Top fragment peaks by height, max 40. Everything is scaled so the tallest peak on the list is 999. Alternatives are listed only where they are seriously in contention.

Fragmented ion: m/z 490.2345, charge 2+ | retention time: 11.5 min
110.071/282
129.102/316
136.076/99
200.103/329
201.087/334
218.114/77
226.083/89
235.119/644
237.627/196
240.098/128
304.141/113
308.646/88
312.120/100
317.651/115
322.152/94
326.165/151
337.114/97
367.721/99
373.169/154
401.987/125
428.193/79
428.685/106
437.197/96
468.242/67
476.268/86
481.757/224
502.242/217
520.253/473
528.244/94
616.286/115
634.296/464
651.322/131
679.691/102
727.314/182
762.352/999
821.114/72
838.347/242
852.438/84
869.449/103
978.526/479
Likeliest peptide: HPSPTNQQA
ID confidence: 99%
Mods: none
Chemical formula: C40H62N14O15
Calculated monoisotopic mass: 978.4519 Da
Mass error: +2.6 ppm
Intensity explained: 57%
Bond coverage: 5 of 8
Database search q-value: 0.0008
From protein: Nuclear factor of activated T-cells, cytoplasmic 2 (NFATC2, Q13469)
Position in protein: 799-807
Residues whose order the peaks leave open: H1-P2, P4-T5, Q8-A9
Peak identities: 110.071 immonium H, 200.103 y(2)-H2O, 201.087 y(2)-NH3, 218.114 y(2), 235.119 b(2), 304.141 b(3)-H2O, 308.646 b(6)-H2O++, 317.651 b(6)++, 322.152 b(3), 373.169 b(7)-NH3++, 437.197 b(8)-NH3++, 502.242 b(5)-H2O, 520.253 b(5), 616.286 b(6)-H2O, 634.296 b(6), 762.352 b(7)

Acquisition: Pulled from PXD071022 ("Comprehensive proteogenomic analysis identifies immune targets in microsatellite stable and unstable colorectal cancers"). Organism(s): Homo sapiens. The sample: material: primary tumor tissue (colon); clinical group: colorectal adenocarcinoma; extract: HLA class I peptides (W6/32 immunoprecipitation). Digestion enzyme: none used. Instrument = Orbitrap Ascend.